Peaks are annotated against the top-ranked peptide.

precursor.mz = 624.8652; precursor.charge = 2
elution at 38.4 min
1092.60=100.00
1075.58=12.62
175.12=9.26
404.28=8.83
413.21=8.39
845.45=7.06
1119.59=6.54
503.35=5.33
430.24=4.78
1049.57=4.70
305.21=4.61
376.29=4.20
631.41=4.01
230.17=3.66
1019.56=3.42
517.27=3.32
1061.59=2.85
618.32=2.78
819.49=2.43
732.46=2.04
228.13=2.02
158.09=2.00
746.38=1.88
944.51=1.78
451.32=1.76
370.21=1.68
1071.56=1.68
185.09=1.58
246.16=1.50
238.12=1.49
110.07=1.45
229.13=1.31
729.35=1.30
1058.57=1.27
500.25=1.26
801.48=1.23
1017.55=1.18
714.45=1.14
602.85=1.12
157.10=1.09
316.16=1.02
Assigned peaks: y1 = 175.12, y2 = 246.16, y4 = 430.24, y5 = 517.27, y6 = 618.32, y7 = 746.38, y8 = 845.45, b1 = 404.28, b2 = 503.35, b3 = 631.41, b4 = 732.46, b5 = 819.49, y1-NH3 = 158.09, y2-NH3 = 229.13, y3-NH3 = 316.16, y4-NH3 = 413.21, y5-NH3 = 500.25, y7-NH3 = 729.35, b4-H2O = 714.45, b5-H2O = 801.48, a1 = 376.29, cleaved tag = 305.21
Best match: [TMTpro]-VVQTSPSAR (confidence 99%)
Mods: a TMTpro tag on the N-terminus
Chemical formula: C47[13C]7H94N14[15N]2O17
Calculated mass: 1247.7158 Da
Error: +0.0 ppm
Protein match: Centrosomal protein of 170 kDa protein B (Cep170b, Q80U49)
Protein positions: 815-823
Stretches of unproven order: P6-S7

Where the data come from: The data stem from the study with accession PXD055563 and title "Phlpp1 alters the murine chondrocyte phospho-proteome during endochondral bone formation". Organism: Mus musculus. Recorded for this sample: material: chondrocytes; extract: total protein (unenriched); fraction: 03. The digest was prepared with trypsin. Measured on Orbitrap Fusion Lumos.